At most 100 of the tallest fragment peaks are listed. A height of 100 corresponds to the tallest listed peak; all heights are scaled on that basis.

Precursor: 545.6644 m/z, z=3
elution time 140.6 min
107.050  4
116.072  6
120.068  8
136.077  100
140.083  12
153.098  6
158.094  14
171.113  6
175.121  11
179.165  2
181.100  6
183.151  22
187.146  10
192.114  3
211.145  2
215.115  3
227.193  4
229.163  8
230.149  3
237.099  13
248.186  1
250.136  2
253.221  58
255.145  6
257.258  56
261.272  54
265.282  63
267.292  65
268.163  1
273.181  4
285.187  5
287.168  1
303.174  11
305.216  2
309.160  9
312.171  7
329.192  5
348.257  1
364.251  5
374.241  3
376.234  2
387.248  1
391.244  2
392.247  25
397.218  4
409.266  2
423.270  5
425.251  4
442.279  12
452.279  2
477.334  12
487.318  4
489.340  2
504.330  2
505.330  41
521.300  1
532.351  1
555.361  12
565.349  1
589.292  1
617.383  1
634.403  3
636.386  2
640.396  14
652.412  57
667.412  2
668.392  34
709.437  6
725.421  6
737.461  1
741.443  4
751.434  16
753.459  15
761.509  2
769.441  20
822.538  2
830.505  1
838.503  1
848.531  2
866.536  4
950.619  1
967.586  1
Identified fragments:
* 136.077 = immonium Y
* 652.412 = y6
* 505.330 = b2
* 668.392 = b3
* 392.247 = b1
* 769.441 = b4
* 751.434 = b4-H2O
* 753.459 = y7
* 158.094 = y1-NH3
* 640.396 = a3
* 477.334 = a2
* 442.279 = y4
* 555.361 = y5
* 175.121 = y1
* 171.113 = int(LG)
* 255.145 = y2-NH3
* 329.192 = y3
* 364.251 = a1
* 487.318 = b2-H2O
* 425.251 = y4-NH3
* 866.536 = y8
* 741.443 = a4
* 211.145 = int(PL)
* 848.531 = y8-H2O
* 305.216 = tag ion
* 967.586 = y9
* 268.163 = int(LGP)
Proposed peptides:
  (+304.21)-SLYTLTPLLGPR 0.99
Mods: a TMTpro tag on the N-terminus | Chemical formula: C70[13C]7H128N16[15N]2O20 | Calculated mass: 1633.9728 Da | Cleavages seen: 10 of 11 | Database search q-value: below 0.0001 | Observed mass: 1633.971 Da | Residues the ladder does not order: G10-P11

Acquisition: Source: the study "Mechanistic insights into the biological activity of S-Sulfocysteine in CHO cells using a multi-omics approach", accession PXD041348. The sample comes from Cricetulus griseus. Recorded for this sample: run type: fraction series; strain: CHO-K1 GS; material: cells; extract: tryptic peptides, high pH reversed-phase fraction; fraction: fraction 4. Enzymatic digestion was performed using trypsin. The mass spectrometer used for acquisition was timsTOF Pro.